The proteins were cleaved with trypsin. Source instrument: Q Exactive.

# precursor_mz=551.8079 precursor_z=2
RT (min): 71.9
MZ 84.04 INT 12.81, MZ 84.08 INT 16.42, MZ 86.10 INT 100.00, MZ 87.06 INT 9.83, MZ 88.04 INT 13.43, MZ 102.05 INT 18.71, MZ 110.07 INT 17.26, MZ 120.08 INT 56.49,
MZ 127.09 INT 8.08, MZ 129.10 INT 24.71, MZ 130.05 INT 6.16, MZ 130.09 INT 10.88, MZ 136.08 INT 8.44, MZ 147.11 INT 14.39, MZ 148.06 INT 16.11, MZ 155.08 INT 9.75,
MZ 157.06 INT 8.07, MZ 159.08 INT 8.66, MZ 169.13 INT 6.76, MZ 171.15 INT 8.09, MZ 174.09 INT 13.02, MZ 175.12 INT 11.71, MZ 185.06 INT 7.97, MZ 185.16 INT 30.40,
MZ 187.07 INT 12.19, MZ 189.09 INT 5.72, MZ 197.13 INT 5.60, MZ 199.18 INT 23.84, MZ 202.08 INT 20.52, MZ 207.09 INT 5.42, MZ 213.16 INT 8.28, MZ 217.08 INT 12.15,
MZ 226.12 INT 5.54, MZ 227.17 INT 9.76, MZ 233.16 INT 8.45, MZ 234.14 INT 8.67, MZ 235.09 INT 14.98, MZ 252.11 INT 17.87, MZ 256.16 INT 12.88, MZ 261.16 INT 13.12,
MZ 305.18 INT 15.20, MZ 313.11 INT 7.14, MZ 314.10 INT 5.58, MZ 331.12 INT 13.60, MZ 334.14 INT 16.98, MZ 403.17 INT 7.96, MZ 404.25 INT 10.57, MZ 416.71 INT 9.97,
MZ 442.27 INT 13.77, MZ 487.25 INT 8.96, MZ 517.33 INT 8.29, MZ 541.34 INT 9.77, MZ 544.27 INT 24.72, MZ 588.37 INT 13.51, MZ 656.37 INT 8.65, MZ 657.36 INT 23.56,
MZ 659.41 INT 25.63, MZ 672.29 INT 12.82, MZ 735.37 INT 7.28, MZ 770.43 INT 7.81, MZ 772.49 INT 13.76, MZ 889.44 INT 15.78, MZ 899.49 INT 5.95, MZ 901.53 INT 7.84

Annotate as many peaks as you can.
m/z 147.11: y1 +K
m/z 234.14: y2 +S
m/z 305.18: y3 +A
m/z 404.25: y4 +V
m/z 517.33: y5 +L
m/z 588.37: y6 +A
m/z 659.41: y7 +A
m/z 772.49: y8 +L
m/z 901.53: y9 +E
m/z 202.08: b2 +NS
m/z 331.12: b3 +E
m/z 129.10: y1-18
m/z 130.09: y1-17
m/z 185.06: b2-17
m/z 313.11: b3-18
m/z 314.10: b3-17
m/z 87.06: a1
m/z 174.09: a2
m/z 256.16: internal-LAA
m/z 84.04: immonium E-18
m/z 84.08: immonium K-17
m/z 86.10: immonium L/I
m/z 102.05: immonium E

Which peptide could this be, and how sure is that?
{"NSELAALVASK": 0.99}

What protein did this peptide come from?
PSMD1 (MEDL_53871, A0A8S3UG90), residues 57 to 67.